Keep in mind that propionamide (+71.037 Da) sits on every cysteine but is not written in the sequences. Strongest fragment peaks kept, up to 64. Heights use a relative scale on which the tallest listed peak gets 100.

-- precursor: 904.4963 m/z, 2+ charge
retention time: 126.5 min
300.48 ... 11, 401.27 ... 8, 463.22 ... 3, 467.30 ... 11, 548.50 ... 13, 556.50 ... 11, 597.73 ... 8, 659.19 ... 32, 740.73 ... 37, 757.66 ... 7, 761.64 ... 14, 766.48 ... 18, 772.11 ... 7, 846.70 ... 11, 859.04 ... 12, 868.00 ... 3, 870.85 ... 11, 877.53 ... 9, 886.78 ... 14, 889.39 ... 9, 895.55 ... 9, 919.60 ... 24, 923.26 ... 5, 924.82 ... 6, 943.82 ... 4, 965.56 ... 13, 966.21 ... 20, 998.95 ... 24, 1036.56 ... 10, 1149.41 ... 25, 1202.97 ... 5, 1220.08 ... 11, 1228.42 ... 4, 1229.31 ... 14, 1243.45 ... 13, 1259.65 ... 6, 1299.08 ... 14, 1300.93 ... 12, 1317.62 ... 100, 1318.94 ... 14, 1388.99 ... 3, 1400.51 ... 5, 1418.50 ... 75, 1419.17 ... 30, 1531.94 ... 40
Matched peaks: y5 = 548.50, y8 +DIL = 889.39, y9 +F = 1036.56, y10 +I = 1149.41, y12 +PA = 1317.62, y13 +T = 1418.50, y14 +I = 1531.94, y14 2+ = 766.48, b6 = 659.19, b8 +IF = 919.60, y4-H2O = 401.27, a4 = 463.22, prec-H2O 2+ = 895.55
Call: YIITPAIFDILENTGK
Reliability: fairly high
Mods: none
Formula: C85H134N18O25
Theoretical neutral mass: 1806.9768 Da
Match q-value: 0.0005
Organism: Eubacterium maltosivorans
Stretches of unproven order: Y1-I2, P5-A6, D9-L11, E12-K16

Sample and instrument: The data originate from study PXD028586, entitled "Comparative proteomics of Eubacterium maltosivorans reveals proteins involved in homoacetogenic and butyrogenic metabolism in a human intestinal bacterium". Sample origin: Eubacterium maltosivorans. Experimental condition: material: cells; time: late exponential phase. The sample was digested using trypsin. Instrument used: LTQ Orbitrap. Fragmentation used: CID. Fragment tolerance: 0.5 m/z.